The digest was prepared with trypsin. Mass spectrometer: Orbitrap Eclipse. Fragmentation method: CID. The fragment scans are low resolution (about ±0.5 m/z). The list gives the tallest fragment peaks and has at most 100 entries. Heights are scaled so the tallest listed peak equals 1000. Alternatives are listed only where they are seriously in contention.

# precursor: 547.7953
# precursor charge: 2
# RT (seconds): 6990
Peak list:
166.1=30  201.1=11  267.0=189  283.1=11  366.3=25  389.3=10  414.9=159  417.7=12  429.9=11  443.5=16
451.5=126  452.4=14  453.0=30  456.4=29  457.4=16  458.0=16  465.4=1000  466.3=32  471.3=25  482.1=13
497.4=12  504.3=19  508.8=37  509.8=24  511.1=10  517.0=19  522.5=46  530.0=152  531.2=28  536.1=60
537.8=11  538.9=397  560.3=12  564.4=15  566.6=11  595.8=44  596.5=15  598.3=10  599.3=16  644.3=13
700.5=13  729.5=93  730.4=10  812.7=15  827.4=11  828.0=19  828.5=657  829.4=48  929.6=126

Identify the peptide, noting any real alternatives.
[TMTpro]-GFGYVTF
P(correct): 95%

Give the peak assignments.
{"y1": 166.1, "y2": 267.0, "y3": 366.3, "prec-H2O 2+": 538.9, "b4": 729.5, "b4 13C": 730.4, "b5": 828.5, "b5 13C": 829.4, "b6": 929.6}

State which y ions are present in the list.
y1, y2 and y3.